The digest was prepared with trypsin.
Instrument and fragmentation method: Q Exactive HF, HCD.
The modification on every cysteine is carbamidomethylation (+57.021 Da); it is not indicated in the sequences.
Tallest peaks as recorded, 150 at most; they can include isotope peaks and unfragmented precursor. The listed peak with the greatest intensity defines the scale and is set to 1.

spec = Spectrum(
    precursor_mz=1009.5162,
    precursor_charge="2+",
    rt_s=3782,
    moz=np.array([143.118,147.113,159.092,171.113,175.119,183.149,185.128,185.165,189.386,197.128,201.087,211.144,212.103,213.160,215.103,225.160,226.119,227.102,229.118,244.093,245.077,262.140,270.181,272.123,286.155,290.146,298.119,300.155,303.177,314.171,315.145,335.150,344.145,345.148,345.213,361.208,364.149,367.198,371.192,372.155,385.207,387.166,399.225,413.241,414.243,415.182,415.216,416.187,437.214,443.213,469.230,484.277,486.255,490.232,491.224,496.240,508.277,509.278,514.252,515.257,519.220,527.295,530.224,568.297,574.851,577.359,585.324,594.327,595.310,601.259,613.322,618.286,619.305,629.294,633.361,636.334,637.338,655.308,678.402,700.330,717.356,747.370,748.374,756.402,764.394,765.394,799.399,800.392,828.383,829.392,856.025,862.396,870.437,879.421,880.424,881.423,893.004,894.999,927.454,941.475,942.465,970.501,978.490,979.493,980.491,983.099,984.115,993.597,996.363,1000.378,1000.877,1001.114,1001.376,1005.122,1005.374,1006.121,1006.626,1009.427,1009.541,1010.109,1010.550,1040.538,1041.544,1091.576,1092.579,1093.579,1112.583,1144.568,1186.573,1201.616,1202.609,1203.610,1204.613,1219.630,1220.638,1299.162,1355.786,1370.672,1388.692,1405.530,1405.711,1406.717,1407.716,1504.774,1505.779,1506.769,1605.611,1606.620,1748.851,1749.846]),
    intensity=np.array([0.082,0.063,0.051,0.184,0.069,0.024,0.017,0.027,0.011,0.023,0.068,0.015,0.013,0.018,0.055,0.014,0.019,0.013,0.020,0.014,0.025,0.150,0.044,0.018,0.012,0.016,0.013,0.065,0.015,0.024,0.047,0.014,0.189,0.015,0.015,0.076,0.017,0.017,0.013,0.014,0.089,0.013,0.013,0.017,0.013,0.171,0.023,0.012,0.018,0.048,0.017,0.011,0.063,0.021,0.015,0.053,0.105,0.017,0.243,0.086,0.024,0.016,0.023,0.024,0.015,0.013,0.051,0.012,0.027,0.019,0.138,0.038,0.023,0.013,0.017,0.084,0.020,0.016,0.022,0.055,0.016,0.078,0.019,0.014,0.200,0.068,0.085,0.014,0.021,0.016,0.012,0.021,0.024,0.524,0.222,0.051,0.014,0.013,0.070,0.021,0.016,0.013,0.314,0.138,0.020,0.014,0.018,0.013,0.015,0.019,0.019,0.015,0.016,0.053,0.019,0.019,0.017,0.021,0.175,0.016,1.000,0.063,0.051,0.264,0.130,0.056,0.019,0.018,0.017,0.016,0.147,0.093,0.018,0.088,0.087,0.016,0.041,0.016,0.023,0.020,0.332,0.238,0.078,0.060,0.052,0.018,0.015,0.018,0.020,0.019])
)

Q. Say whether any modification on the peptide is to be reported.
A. Yes, the peptide is modified: deamidation on N11.

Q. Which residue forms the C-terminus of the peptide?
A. Lysine [K].

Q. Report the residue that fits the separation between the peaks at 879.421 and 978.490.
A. The residue matching the gap of 99.069 is valine (V), residue mass 99.068.

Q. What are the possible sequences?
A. AVVDEVWQLVN[+0.9840]QQFVDK [99%]

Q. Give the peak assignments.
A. 143.118 a2, 147.113 y1, 159.092 immonium W, 171.113 b2, 185.165 internal-LV-28, 213.160 internal-LV, 215.103 internal-VD, 229.118 internal-EV, 244.093 internal-N[+0.9840]Q, 245.077 internal-DE, 262.140 y2, 270.181 b3, 286.155 internal-VW, 314.171 internal-VVD, 315.145 internal-WQ, 344.145 internal-VDE, 345.148 internal-VDE iso1, 361.208 y3, 367.198 b4-18, 385.207 b4, 443.213 internal-VVDE, 486.255 a5, 490.232 internal-QFVD, 496.240 b5-18, 508.277 y4, 509.278 y4 iso1, 514.252 b5, 515.257 b5 iso1, 519.220 internal-N[+0.9840]QQF, 527.295 internal-VWQL, 530.224 internal-DEVW, 585.324 a6, 595.310 b6-18, 613.322 b6, 619.305 y5-17, 636.334 y5, 637.338 y5 iso1, 747.370 y6-17, 748.374 y6-17 iso1, 764.394 y6, 765.394 y6 iso1, 799.399 b7, 862.396 y7-17, 879.421 y7, 880.424 y7 iso1, 881.423 y7 iso2, 927.454 b8, 978.490 y8, 979.493 y8 iso1, 980.491 y8 iso2, 1040.538 b9, 1041.544 b9 iso1, 1091.576 y9, 1092.579 y9 iso1, 1093.579 y9 iso2, 1201.616 y10-18, 1202.609 y10-17, 1203.610 y10-17 iso1, 1204.613 y10-17 iso2, 1219.630 y10, 1220.638 y10 iso1, 1388.692 y11-17, 1405.711 y11, 1406.717 y11 iso1, 1407.716 y11 iso2, 1504.774 y12, 1505.779 y12 iso1, 1748.851 y14, 1749.846 y14 iso1

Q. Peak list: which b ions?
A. b2, b3, b4, b5, b6, b7, b8 and b9.

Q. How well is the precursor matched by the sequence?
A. Using the theoretical m/z of 1009.5151, one obtains an error of +1.1 ppm.